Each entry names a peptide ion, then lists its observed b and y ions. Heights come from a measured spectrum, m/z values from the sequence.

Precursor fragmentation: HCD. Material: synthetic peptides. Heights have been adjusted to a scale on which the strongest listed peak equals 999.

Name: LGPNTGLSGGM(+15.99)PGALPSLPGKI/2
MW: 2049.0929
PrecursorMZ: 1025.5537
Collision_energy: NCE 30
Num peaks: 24
260.197 90 y2
317.218 55 y3
382.208 18 b4
414.271 999 y4
483.256 40 b5
527.355 80 y5
540.278 35 b6
614.387 25 y6
653.362 36 b7
711.440 675 y7
740.394 21 b8
824.524 96 y8
854.437 20 b10
940.501 64 y20++
969.012 24 y21++
1001.472 100 b11
1049.635 272 y11
1226.583 60 b14
1253.692 29 y13
1310.714 77 y14
1339.667 88 b15
1397.746 105 y15
1567.851 40 y17
1636.836 35 b18

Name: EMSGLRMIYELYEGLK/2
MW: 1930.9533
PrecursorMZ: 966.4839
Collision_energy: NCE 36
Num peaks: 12
147.113 999 y1
260.197 460 y2
317.218 912 y3
446.261 516 y4
609.324 171 y5
674.329 110 b6
805.370 117 b7
918.454 107 b8
1014.514 102 y8
1081.517 289 b9
1210.559 984 b10
1323.644 553 b11

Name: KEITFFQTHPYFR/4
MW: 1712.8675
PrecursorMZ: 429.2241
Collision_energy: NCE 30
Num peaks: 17
175.119 227 y1
258.145 104 b2
291.655 98 y4++
322.187 31 y2
360.185 97 y5++
371.229 139 b3
410.709 89 y6++
472.277 244 b4
474.738 51 y7++
485.251 79 y3
486.251 30 y11+++
548.272 207 y8++
582.303 999 y4
619.345 220 b5
719.362 188 y5
820.410 218 y6
948.469 21 y7

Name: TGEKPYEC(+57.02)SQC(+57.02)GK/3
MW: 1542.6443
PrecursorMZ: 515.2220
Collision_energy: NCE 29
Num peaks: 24
147.113 39 y1
159.076 289 b2
204.134 97 y2
288.119 76 b3
290.131 35 y5++
338.669 45 b6++
364.165 174 y3
370.147 161 y6++
403.190 185 b7++
416.214 24 b4
434.668 22 y7++
483.205 45 b8++
492.223 151 y4
564.726 143 y9++
579.255 569 y5
628.774 237 y10++
676.330 215 b6
693.295 322 y11++
721.806 999 y12++
739.286 437 y6
805.373 270 b7
868.329 71 y7
965.403 20 b8
1128.445 206 y9

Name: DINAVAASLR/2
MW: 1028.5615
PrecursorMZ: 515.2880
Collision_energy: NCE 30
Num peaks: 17
175.119 45 y1
229.118 254 b2
288.203 12 y2
308.692 9 y6++
343.161 380 b3
344.211 9 y7++
375.235 85 y3
401.233 20 y8++
414.198 341 b4
446.272 217 y4
513.267 44 b5
517.309 999 y5
584.304 11 b6
616.378 704 y6
655.341 7 b7
687.415 360 y7
801.458 722 y8

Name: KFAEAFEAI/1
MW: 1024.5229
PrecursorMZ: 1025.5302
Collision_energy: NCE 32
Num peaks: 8
132.102 140 y1
276.171 375 b2
347.208 596 b3
476.250 719 b4
547.287 974 b5
694.356 999 b6
823.398 798 b7
894.436 742 b8

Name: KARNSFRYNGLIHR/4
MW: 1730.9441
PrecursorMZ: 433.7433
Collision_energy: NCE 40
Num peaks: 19
156.593 124 y2++
175.119 999 y1
213.135 46 y3++
312.178 776 y2
425.262 602 y3
430.746 44 b7++
511.611 27 y12+++
512.278 40 b8++
514.791 21 y8++
535.290 297 y13+++
538.346 46 y4
557.315 24 b5
569.299 89 b9++
588.325 26 y9++
595.367 50 y5
597.810 297 b10++
631.841 328 y10++
654.352 51 b11++
872.474 19 y7

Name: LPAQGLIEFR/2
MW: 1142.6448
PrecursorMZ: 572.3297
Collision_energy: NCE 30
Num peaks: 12
175.119 269 y1
211.144 286 b2
282.181 145 b3
322.187 200 y2
451.230 77 y3
515.788 999 y9++
564.314 197 y4
677.398 83 y5
734.420 501 y6
862.478 311 y7
933.515 413 y8
1030.568 182 y9

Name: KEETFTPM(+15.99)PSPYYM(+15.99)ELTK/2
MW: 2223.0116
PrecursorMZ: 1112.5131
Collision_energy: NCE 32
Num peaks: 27
147.113 90 y1
248.160 408 y2
258.145 173 b2
361.245 228 y3
387.187 234 b3
488.235 303 b4
490.287 171 y4
635.304 410 b5
637.323 188 y5
712.824 102 b12++
736.351 999 b6
744.841 70 y12++
794.355 34 b13++
795.365 36 y13++
800.386 168 y6
833.404 62 b7
963.449 56 y7
980.439 238 b8
1060.502 406 y8
1147.534 108 y9
1164.524 138 b10
1244.587 561 y10
1391.622 43 y11
1488.675 528 y12
1587.704 44 b13
1589.723 131 y13
1736.791 46 y14

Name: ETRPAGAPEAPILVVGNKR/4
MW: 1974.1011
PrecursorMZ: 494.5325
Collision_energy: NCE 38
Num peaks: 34
175.119 260 y1
237.643 47 y4++
287.177 171 y5++
303.214 55 y2
332.550 60 y9+++
336.711 90 y6++
342.177 36 b7++
387.199 135 b3
390.704 36 b8++
393.253 92 y7++
399.243 14 y11+++
417.257 49 y3
431.594 94 y12+++
449.795 46 y8++
474.278 749 y4
474.281 749 y14+++
484.251 28 b4
490.743 32 b10++
498.322 280 y9++
533.840 157 y10++
539.270 14 b11++
573.347 999 y5
598.362 70 y11++
612.310 532 b6
646.888 55 y12++
672.415 672 y6
683.347 618 b7
785.499 563 y7
898.583 124 y8
909.442 67 b9
980.480 33 b10
995.636 294 y9
1066.673 78 y10
1195.716 32 y11

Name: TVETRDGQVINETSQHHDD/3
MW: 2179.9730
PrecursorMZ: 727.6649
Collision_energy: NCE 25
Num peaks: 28
201.123 394 b2
249.072 56 y2
330.166 52 b3
369.644 107 y6++
386.131 138 y3
420.168 185 y7++
444.215 416 b8++
484.689 55 y8++
493.749 564 b9++
523.190 213 y4
541.710 472 y9++
550.291 138 b10++
598.252 416 y10++
607.312 109 b11++
671.833 264 b12++
738.280 357 y6
740.327 89 y13++
839.328 495 y7
875.891 73 y15++
887.422 679 b8
926.414 130 y16++
966.962 186 b17++
968.370 282 y8
986.490 999 b9
990.936 969 y17++
1082.413 998 y9
1099.574 357 b10
1195.497 290 y10

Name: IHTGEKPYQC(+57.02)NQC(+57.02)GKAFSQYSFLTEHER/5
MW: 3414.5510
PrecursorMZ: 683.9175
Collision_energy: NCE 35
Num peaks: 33
175.119 387 y1
221.114 75 y3++
251.150 826 b2
304.162 130 y2
336.159 91 y5++
352.198 73 b3
382.208 22 b7++
392.701 65 y6++
441.220 425 y3
509.751 30 y8++
538.262 67 b5
570.263 303 y4
591.283 39 y9++
607.785 29 b10++
624.954 22 b16+++
664.806 29 b11++
666.357 47 b6
671.311 999 y5
702.988 37 b18+++
728.836 27 b12++
784.395 518 y6
837.362 59 b14++
901.409 28 b15++
931.463 308 y7
936.928 31 b16++
980.455 23 y16++
1018.495 330 y8
1101.496 21 y27+++
1101.505 21 y18++
1181.559 107 y9
1328.605 24 b11
1396.649 22 y11
1456.664 19 b12

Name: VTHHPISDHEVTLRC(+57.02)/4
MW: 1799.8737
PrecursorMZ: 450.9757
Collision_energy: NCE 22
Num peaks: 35
179.048 35 y1
201.123 202 b2
238.124 42 b4++
258.142 4 b7+++
324.679 31 y5++
335.150 62 y2
338.182 56 b3
342.170 94 b9+++
343.193 44 b6++
385.184 495 b10+++
389.200 37 y6++
418.207 273 b11+++
442.887 787 y11+++
444.222 36 b8++
448.234 99 y3
451.890 45 b12+++
457.729 61 y7++
475.241 168 b4
488.574 111 y12+++
489.584 6 b13+++
512.752 163 b9++
515.243 9 y8++
534.260 860 y13+++
541.618 21 b14+++
549.281 374 y4
558.759 140 y9++
567.942 999 y14+++
572.294 7 b5
577.273 142 b10++
615.301 28 y10++
626.807 8 b11++
648.350 168 y5
663.827 188 y11++
732.357 109 y12++
777.392 34 y6

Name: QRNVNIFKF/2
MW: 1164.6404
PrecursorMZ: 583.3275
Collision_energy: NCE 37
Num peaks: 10
166.086 263 y1
294.181 346 y2
306.664 216 b5++
399.210 53 b3
441.248 44 y7++
441.250 44 y3
498.278 140 b4
612.321 999 b5
725.405 592 b6
872.474 521 b7